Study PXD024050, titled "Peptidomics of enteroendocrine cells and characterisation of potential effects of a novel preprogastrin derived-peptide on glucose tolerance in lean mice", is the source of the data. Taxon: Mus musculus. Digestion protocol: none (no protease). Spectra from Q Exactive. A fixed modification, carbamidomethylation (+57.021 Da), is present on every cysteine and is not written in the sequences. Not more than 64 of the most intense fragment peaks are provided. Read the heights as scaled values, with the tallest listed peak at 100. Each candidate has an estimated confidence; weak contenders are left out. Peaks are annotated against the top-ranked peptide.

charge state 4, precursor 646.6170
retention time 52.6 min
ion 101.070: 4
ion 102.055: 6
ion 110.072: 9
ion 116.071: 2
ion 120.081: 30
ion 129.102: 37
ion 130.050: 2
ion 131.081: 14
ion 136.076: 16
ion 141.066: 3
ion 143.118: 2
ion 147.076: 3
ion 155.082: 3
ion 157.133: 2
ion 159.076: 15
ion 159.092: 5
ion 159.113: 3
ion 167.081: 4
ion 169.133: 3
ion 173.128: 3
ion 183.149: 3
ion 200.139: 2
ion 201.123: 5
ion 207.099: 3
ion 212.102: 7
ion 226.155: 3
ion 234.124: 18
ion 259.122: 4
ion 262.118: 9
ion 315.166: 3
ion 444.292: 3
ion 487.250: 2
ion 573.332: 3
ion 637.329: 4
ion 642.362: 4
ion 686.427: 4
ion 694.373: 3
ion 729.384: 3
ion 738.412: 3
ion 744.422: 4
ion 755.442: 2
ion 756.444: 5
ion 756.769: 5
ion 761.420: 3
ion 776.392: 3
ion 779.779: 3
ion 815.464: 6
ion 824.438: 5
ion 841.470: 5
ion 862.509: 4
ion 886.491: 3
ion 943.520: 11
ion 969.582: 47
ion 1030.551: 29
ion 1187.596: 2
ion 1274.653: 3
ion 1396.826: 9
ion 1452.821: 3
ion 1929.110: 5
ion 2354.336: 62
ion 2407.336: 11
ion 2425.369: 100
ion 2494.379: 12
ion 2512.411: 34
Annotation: 101.070: imm Q, 102.055: imm E, 129.102: y(1)-H2O, 131.081: a(2), 141.066: b(2)-H2O, 159.076: b(2), 173.128: LS-CO internal, 200.139: y(3)-NH3^2+, 201.123: LS internal, 212.102: b(3)-H2O, 226.155: PK internal, 315.166: LSN internal, 642.362: precursor-NH3^4+, 756.444: y(20)^3+, 862.509: y(15)^2+, 969.582: y(8), 1274.653: b(13), 1396.826: y(12), 2354.336: y(21), 2407.336: y(22)-H2O, 2425.369: y(22), 2494.379: y(23)-H2O, 2512.411: y(23)
Peptide call: ASASSTNLKDVLSNLIPKEQARIK (highly likely)
Mods: none
Precursor error: -0.1 ppm
Bond coverage: 8 of 23
Species: Mus musculus
Neutral mass: 2582.439 Da